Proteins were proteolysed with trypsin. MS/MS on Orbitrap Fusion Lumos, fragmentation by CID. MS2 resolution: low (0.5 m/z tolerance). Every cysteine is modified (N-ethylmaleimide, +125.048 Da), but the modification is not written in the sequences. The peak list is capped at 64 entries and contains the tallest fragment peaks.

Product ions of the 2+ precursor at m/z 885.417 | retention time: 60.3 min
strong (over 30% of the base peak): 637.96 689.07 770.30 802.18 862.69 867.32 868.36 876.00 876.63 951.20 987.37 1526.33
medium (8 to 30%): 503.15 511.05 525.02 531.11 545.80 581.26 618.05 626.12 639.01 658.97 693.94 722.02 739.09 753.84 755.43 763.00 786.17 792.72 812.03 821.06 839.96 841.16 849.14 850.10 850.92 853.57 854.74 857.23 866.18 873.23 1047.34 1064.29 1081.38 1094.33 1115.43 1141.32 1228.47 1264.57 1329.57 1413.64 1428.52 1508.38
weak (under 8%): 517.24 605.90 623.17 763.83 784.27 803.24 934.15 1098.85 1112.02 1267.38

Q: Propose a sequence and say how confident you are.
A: QCANLQNAIADAEQR, probability 99%

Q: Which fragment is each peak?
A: 503.15 is y4, 525.02 is b4-NH3, 605.90 is y11-H2O++, 618.05 is y5, 689.07 is y6, 784.27 is y7-H2O, 802.18 is y7, 803.24 is y7 13C, 873.23 is y8, 876.00 is p-H2O++, 987.37 is y9, 1064.29 is b9-NH3, 1081.38 is b9, 1115.43 is y10, 1228.47 is y11, 1267.38 is b11, 1413.64 is y13

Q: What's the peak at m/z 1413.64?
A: The peak at m/z 1413.64 is the ion y13, which here means the last 13 residues (ANLQNAIADAEQR), charge 1+.

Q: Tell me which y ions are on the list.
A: y4, y5, y6, y7, y8, y9, y10, y11 and y13.

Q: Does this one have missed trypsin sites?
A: None were missed.

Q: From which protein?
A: Keratin, type II cytoskeletal 5 (KRT5, P13647, Homo sapiens), residues 406 to 420.